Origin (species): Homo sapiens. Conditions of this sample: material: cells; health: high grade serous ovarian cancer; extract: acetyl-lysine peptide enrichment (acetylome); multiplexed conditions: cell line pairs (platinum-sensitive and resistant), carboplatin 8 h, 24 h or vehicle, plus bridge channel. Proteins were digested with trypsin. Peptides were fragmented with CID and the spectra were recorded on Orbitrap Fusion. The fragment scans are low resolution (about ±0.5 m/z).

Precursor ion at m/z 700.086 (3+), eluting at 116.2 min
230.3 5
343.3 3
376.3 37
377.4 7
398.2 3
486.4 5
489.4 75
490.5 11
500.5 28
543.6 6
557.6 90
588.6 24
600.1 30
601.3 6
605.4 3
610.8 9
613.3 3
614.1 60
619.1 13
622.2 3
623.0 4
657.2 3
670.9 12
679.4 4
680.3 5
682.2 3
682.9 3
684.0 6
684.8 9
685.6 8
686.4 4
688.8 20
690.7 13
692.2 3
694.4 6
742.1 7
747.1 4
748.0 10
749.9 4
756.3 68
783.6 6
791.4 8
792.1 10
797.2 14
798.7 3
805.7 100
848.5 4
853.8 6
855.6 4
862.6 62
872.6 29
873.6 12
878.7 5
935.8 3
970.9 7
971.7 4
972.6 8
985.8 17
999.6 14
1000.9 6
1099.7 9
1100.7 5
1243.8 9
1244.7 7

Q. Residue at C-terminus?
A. Lysine, written K.

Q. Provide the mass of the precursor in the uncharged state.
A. It is 2097.236 Da, since (m/z − 1.00728) × 3 gives that value.

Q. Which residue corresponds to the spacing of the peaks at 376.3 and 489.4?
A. Taking the difference yields 113.1, in agreement with leucine or isoleucine (L/I), residue mass 113.1.

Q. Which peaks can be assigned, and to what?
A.
ion	m/z
y1	376.3
y2	489.4
y3	588.6
y5	872.6
y6	985.8
y7	1099.7
y8(2+)	619.1
y13(2+)	878.7
b1	343.3
b4	600.1
b6	862.6
b7	999.6
b8(2+)	557.6
b9(2+)	614.1
b11(2+)	756.3
b12(2+)	805.7
y5-NH3	855.6
b7(2+) or y10(3+)	500.5
p-H2O(3+)	694.4
y1+i	377.4
y2+i	490.5
b4+i	601.3
y5+i	873.6
y7+i	1100.7

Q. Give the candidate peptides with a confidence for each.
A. {"[TMT6plex]-IGAEVYHNLK[Acetyl]NVIK[TMT6plex]": "high"}

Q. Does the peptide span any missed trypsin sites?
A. No site was missed.